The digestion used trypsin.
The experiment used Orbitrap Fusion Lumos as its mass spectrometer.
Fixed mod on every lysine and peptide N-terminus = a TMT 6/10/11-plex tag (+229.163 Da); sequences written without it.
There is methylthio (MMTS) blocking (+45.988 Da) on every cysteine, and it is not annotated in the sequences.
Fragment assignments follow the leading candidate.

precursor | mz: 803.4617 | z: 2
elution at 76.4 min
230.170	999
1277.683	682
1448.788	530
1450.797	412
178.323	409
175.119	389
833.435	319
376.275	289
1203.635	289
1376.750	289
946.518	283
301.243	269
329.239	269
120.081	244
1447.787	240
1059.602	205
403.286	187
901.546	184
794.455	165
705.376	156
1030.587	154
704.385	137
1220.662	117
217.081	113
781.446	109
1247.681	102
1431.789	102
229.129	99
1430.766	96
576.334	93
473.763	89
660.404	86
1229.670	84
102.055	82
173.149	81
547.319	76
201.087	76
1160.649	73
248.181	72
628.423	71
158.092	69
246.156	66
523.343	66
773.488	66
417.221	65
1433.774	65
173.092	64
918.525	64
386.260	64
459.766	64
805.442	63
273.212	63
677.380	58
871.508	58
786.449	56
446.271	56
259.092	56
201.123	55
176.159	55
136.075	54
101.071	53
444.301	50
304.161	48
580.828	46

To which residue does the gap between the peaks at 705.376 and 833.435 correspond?
They sit 128.059 apart, and that matches glutamine (Q) (residue mass 128.059).

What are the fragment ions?
mz,ion
101.071,immonium Q
102.055,immonium E
158.092,y1-NH3+
175.119,y1+
201.123,SI internal
229.129,y2-NH3+
230.170,tag ion
246.156,y2+
301.243,a1+
329.239,b1+
386.260,b2+
446.271,y4+
547.319,y5+
576.334,b3+
660.404,y6+
677.380,a4+
705.376,b4+
773.488,y7+
794.455,p-H2O++
805.442,a5+
833.435,b5+
901.546,y8+
918.525,a6+
946.518,b6+
1030.587,y9+
1059.602,b7+
1160.649,b8+
1203.635,y10-NH3+
1220.662,y10+
1229.670,b9-H2O+
1247.681,b9+
1277.683,y11+

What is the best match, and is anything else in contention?
1. VGW[+3.9949]EQLLTSIAR, fairly confident, 90%

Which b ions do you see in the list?
b1, b2, b3, b4, b5, b6, b7, b8 and b9.

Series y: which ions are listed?
y1, y2, y4, y5, y6, y7, y8, y9, y10 and y11.

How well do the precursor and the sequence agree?
Theory gives m/z 803.4617; the error is then 0.0 ppm.